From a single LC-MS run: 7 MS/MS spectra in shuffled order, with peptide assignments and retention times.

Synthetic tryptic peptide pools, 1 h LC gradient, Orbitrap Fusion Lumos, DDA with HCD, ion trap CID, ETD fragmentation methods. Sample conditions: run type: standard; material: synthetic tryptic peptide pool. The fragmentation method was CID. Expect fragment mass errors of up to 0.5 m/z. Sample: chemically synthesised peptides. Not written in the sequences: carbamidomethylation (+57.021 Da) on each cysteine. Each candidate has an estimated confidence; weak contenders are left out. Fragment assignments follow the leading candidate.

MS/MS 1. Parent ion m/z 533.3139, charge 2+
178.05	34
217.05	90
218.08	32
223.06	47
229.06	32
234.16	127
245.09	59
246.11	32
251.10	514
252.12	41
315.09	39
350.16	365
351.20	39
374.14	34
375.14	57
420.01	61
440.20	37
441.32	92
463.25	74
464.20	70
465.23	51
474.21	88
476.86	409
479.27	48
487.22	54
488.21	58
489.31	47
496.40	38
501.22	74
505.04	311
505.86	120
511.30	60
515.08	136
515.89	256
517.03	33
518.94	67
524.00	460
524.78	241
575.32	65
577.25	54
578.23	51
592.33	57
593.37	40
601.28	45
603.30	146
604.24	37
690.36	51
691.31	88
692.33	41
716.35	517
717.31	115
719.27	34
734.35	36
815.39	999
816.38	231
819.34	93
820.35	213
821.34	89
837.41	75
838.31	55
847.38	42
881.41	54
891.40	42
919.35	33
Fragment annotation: y3+ (474.21); y4+ (603.30); y5+ (716.35); y6+ (815.39); y7++ (476.86); b2+ (251.10); b3+ (350.16); b4+ (463.25); b5+ (592.33); b7+ (891.40); a2+ (223.06); precursor-H2O++ (524.00); b3+ isotope (351.20); y4+ isotope (604.24); y5+ isotope (717.31); y6+ isotope (816.38)
Putative peptide: LHVIEWLR
Conf.: firm, 99%
tR = 38.8 min

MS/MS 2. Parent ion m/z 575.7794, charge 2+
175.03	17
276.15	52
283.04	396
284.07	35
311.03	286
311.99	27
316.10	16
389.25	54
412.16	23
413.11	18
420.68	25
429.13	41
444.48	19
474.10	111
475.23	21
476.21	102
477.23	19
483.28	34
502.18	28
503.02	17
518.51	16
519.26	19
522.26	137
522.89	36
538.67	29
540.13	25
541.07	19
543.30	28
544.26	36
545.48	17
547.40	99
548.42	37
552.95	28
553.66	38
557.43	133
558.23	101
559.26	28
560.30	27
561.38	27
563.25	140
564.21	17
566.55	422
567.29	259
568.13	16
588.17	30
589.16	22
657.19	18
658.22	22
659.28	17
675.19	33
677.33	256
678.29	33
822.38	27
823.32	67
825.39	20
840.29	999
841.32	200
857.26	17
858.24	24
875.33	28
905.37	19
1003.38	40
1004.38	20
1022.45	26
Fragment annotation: y1+ (175.03); y2+ (276.15); y3+ (389.25); y4+ (476.21); y5+ (563.25); y6+ (677.33); y7+ (840.29); y7++ (420.68); y8+ (1003.38); y8++ (502.18); b2+ (311.03); b3+ (474.10); b4+ (588.17); b5+ (675.19); b7+ (875.33); y7-H2O+ (822.38); y7-NH3+ (823.32); b5-H2O+ (657.19); b5-NH3+ (658.22); b7-NH3+ (858.24); a2+ (283.04); precursor-H2O++ (566.55); b3+ isotope (475.23); y4+ isotope (477.23); y5+ isotope (564.21); y6+ isotope (678.29); y7+ isotope (841.32); y8+ isotope (1004.38)
Putative peptide: FYYNSSLTR
Conf.: firm, 99%
tR = 28.9 min

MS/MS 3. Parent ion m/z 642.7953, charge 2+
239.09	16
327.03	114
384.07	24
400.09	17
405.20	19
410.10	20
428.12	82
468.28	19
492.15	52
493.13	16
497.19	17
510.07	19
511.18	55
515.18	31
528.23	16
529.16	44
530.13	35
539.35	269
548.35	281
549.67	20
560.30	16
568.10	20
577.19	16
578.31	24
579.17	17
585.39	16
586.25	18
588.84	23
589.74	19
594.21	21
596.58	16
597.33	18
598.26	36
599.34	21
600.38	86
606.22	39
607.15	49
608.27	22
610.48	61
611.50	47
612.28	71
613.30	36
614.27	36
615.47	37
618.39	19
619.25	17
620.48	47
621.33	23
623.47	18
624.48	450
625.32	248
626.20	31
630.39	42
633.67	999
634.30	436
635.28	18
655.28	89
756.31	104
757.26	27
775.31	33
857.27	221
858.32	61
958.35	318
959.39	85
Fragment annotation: y4+ (492.15); y5+ (655.28); y6+ (756.31); y7+ (857.27); y8+ (958.35); y9++ (548.35); b2+ (327.03); b3+ (428.12); b4+ (529.16); y9-H2O++ (539.35); b3-H2O+ (410.10); b4-H2O+ (511.18); b5-H2O+ (612.28); b6-H2O+ (775.31); precursor-H2O++ (633.67); y4+ isotope (493.13); b5-H2O+ isotope (613.30); y6+ isotope (757.26); y7+ isotope (858.32); y8+ isotope (959.39)
Putative peptide: (+42.01)-FHTTTYSTER
Conf.: good, 90%
tR = 25.1 min

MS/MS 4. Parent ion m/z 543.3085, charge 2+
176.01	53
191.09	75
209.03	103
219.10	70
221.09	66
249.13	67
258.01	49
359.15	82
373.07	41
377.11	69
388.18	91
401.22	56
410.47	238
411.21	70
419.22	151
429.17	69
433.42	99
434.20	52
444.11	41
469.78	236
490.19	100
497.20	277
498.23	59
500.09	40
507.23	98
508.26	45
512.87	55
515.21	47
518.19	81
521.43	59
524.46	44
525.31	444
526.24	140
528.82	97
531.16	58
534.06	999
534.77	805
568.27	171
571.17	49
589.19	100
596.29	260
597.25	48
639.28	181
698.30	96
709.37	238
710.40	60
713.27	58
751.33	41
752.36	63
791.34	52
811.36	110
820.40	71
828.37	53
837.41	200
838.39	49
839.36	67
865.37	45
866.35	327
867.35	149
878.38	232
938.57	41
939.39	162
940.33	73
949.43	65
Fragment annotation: y3+ (388.18); y4+ (525.31); y5+ (596.29); y6+ (709.37); y7+ (837.41); y7++ (419.22); y8+ (938.57); y8++ (469.78); b2+ (249.13); b3+ (377.11); b4+ (490.19); b6+ (698.30); b7+ (811.36); b8+ (939.39); y2-NH3+ (258.01); y4-H2O+ (507.23); y7-NH3+ (820.40); b3-H2O+ (359.15); a2+ (221.09); precursor-H2O++ (534.06); y4+ isotope (526.24); y5+ isotope (597.25); y6+ isotope (710.40); y7+ isotope (838.39); b8+ isotope (940.33)
Putative peptide: FTQLAHLQK
Conf.: firm, 99%
tR = 22.9 min

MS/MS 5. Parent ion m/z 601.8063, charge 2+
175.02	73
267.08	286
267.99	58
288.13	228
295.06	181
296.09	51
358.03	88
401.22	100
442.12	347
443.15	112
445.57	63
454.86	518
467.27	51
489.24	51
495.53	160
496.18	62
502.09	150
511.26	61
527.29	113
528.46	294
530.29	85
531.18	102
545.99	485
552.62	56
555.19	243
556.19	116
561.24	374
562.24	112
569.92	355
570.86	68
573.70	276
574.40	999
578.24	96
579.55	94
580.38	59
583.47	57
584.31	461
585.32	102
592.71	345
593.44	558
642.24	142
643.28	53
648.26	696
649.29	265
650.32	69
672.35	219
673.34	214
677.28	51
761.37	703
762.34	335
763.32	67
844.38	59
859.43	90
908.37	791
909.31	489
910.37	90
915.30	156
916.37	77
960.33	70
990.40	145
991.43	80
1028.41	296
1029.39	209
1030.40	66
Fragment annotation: y1+ (175.02); y2+ (288.13); y3+ (401.22); y4+ (561.24); y5+ (648.26); y6+ (761.37); y7+ (908.37); y7++ (454.86); y8++ (528.46); b2+ (295.06); b3+ (442.12); b4+ (555.19); b5+ (642.24); b7+ (915.30); b8+ (1028.41); a2+ (267.08); precursor-H2O++ (592.71); b3+ isotope (443.15); b4+ isotope (556.19); y4+ isotope (562.24); b5+ isotope (643.28); y5+ isotope (649.29); y6+ isotope (762.34); y7+ isotope (909.31); b7+ isotope (916.37); b8+ isotope (1029.39)
Putative peptide: FFM(+15.99)LSCLIR
Conf.: firm, 99%
tR = 50.5 min

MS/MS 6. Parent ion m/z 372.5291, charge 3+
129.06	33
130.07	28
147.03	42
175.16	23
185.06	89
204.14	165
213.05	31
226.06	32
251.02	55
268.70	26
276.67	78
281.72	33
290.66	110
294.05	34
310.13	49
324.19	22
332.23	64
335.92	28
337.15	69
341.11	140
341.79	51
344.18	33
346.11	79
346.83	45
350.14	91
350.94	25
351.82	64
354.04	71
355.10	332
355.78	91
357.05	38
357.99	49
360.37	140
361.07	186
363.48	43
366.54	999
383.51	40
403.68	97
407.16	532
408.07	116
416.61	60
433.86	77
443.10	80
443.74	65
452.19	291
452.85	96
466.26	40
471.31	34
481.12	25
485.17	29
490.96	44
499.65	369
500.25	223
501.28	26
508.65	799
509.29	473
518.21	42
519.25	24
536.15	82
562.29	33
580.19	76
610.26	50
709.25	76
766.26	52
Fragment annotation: y3+ (407.16); y3++ (204.14); y4+ (536.15); y4++ (268.70); y6+ (766.26); y7++ (452.19); y8++ (508.65); b2+ (213.05); b3+ (350.14); b5+ (580.19); b5++ (290.66); b6+ (709.25); b6++ (355.10); y8-H2O++ (499.65); a2+ (185.06); precursor-H2O+++ (366.54); b3+ isotope (350.94); y3+ isotope (408.07)
Putative peptide: VIHTEEKPY
Conf.: good, 90%
Alternative assignments: VIHTEEPKY [speculative, 10%]
The order of two neighbouring residues is in doubt.
tR = 16.2 min

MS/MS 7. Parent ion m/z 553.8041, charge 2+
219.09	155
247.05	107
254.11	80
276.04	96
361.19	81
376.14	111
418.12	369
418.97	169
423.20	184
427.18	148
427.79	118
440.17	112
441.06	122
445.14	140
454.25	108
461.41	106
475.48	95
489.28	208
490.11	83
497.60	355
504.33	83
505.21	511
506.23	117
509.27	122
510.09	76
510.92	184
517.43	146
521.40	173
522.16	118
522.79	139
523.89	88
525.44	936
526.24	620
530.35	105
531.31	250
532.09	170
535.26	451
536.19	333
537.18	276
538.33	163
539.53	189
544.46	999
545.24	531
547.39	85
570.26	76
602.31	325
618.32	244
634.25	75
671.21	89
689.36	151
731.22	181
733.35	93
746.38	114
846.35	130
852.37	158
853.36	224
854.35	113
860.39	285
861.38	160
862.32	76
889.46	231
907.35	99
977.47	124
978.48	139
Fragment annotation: y2+ (361.19); y3+ (418.12); y4+ (505.21); y5+ (618.32); y7+ (860.39); y8++ (504.33); b2+ (247.05); b3+ (376.14); b4+ (489.28); b5+ (602.31); b6+ (689.36); b7+ (746.38); a2+ (219.09); precursor-H2O++ (544.46); b4+ isotope (490.11); y4+ isotope (506.23); y7+ isotope (861.38)
Putative peptide: VFELLSGWR
Conf.: firm, 99%
tR = 48.9 min